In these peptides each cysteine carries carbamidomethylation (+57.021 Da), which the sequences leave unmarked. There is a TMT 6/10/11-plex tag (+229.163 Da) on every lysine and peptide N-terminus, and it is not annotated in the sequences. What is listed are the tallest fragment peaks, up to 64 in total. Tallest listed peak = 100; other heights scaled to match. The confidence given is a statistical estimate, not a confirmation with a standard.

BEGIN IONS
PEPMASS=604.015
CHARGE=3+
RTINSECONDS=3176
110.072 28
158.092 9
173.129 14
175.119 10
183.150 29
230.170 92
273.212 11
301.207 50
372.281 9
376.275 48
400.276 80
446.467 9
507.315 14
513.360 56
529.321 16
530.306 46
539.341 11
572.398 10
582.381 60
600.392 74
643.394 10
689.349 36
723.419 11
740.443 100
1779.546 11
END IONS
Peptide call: AVISINQDPLGIQGR
Match confidence: 99%
Modified residues: only the fixed ones
Theoretical neutral mass: 1809.0311 Da
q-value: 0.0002
Source protein: Alpha-galactosidase (naga, A0A0R4IJL2)
Taxon: Danio rerio
Observed mass: 1809.023 Da
Order not fixed by the main ion series: I5-D8, G11-G14
Ions assigned:
175.119  y1+
530.306  y5+
643.394  y6+
740.443  y7+
301.207  b1+
400.276  b2+
513.360  b3+
600.392  b4+
158.092  y1-NH3+
723.419  y7-NH3+
582.381  b4-H2O+
273.212  a1+
372.281  a2+
572.398  a4+
230.170  tag ion

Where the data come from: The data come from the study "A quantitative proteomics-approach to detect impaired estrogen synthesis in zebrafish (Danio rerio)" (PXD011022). The biological material was derived from Danio rerio. Digestion protease: trypsin. Tandem mass spectra were obtained on Q Exactive.